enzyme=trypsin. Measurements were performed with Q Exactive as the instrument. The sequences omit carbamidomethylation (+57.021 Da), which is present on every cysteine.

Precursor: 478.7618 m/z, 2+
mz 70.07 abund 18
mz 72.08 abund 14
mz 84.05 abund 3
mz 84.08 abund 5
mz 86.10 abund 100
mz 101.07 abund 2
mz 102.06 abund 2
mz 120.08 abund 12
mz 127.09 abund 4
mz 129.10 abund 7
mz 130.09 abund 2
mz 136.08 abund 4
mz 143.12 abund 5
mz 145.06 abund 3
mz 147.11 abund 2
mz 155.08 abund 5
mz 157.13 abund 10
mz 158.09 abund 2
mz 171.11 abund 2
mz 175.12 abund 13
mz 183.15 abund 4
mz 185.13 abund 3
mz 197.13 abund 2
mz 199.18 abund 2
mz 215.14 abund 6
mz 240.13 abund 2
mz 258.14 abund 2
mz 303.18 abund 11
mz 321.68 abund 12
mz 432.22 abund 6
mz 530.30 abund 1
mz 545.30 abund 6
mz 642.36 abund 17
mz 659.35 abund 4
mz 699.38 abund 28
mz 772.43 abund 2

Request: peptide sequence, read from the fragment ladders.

The uncharged mass of the precursor at m/z 478.7618 (2+) is 955.509 Da.

y ladder, read from the C-terminal end, beginning with water plus a proton (19.018):
y1 175.12: +156.10 = R
y2 303.18: +128.06 = Q
y3 432.22: +129.04 = E
y4 545.30: +113.08 = L/I
y5 642.36: +97.06 = P
y6 699.38: +57.02 = G
Step from the final y ion to the whole peptide (MH+): 257.14 = tentatively A + W, or E + K, or R + T, order unknown

The b ladder begins at 1.007 (a proton) and is read from the N-terminus:
b2 145.06: +144.05 = tentatively G + S, order unknown
b3 258.14: +113.08 = L/I

From these steps alone: (144.05 Da)LGPLEQR. L is written for L/I.

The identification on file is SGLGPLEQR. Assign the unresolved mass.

144.05 = SG (calculated 144.053)
The whole peptide comes to 955.509 Da, against 955.509 measured.

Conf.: 0.99
Matched peaks: 175.12 = y1 +R, 303.18 = y2 +Q, 432.22 = y3 +E, 545.30 = y4 +L, 642.36 = y5 +P, 321.68 = y5++, 699.38 = y6 +G, 145.06 = b2 +SG, 258.14 = b3 +L, 158.09 = y1-NH3, 240.13 = b3-H2O, 127.09 = int(GP-CO), 143.12 = int(GL-CO), 155.08 = int(GP), 171.11 = int(GL), 70.07 = imm(P), 84.05 = imm(E-H2O), 86.10 = imm(L/I), 101.07 = imm(Q), 102.06 = imm(E)